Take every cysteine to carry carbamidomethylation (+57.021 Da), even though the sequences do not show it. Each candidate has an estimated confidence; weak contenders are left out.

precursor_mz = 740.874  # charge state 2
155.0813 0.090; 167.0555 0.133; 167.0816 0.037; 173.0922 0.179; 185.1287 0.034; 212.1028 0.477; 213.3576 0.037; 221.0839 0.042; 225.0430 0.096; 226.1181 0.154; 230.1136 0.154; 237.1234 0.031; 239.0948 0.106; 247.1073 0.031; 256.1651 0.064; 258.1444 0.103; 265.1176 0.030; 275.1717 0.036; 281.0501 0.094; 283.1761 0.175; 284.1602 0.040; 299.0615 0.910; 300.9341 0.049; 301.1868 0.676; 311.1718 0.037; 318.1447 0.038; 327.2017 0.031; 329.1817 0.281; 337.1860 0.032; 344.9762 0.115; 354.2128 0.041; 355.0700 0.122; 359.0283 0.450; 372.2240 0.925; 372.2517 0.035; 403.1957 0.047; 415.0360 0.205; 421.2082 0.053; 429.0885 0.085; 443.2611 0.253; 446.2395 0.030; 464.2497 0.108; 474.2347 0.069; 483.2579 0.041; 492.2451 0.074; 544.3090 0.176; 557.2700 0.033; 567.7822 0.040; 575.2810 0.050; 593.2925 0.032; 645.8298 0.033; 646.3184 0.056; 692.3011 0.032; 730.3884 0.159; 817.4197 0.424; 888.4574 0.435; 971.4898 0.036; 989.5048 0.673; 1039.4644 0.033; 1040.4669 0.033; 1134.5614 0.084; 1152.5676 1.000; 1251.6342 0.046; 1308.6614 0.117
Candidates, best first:
* ATGVYTASWTAPQK (prob. 99%)
Chemical formula: C67H101N17O21
Intensity explained: 69%
Order taken from the database: A1-T2, Q13-K14
Annotation: {"155.0813": "b2-H2O", "173.0922": "b2", "212.1028": "b3-H2O", "226.1181": "internal-PQ", "230.1136": "b3", "237.1234": "internal-YT-CO", "247.1073": "internal-YT-H2O", "258.1444": "y2-NH3", "265.1176": "internal-YT", "275.1717": "y2", "301.1868": "a4", "311.1718": "b4-H2O", "329.1817": "b4", "354.2128": "y3-H2O", "372.2240": "y3", "421.2082": "internal-TGVY", "443.2611": "y4", "464.2497": "a5", "474.2347": "b5-H2O", "492.2451": "b5", "544.3090": "y5", "567.7822": "y10-H2O++", "575.2810": "b6-H2O", "593.2925": "b6", "645.8298": "y12-H2O++", "646.3184": "b7-H2O", "730.3884": "y6", "817.4197": "y7", "888.4574": "y8", "971.4898": "y9-H2O", "989.5048": "y9", "1134.5614": "y10-H2O", "1152.5676": "y10", "1251.6342": "y11", "1308.6614": "y12"}

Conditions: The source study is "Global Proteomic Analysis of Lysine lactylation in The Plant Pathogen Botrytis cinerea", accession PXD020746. Experimental condition: organism: Botrytis cinerea; strain: B05.10; material: mycelium; genotype: wild type; medium: YEPD; extract: anti-lactyllysine enriched tryptic peptides. The proteins had been digested by trypsin. Instrument: Q Exactive HF, HCD.